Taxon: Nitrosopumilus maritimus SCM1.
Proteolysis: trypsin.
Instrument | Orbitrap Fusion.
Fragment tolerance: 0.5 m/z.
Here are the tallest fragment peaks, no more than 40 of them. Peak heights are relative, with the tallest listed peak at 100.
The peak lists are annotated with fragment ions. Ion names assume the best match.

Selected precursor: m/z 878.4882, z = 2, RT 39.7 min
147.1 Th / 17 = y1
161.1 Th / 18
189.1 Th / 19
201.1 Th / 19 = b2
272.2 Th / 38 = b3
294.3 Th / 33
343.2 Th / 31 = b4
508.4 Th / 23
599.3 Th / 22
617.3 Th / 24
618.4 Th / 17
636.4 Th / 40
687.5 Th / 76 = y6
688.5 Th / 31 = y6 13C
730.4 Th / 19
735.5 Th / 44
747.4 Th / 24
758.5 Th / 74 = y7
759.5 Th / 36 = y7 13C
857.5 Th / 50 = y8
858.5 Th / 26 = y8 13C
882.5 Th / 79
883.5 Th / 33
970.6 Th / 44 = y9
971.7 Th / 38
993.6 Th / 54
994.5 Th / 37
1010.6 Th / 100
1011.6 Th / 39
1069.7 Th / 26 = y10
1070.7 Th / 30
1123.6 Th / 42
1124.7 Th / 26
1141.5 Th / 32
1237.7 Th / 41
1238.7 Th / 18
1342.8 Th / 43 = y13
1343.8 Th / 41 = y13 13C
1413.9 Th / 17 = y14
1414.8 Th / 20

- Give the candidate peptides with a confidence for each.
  {"SLAAAGSEVLVAPSAWVK": 0.99}

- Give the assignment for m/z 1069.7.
  You are looking at y10 at m/z 1069.7, which corresponds to the last 10 residues (VLVAPSAWVK), charge 1+.

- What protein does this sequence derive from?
  Nitrilase/cyanide hydratase and apolipoprotein N-acyltransferase (Nmar_1633, A9A651), residues 162 to 179.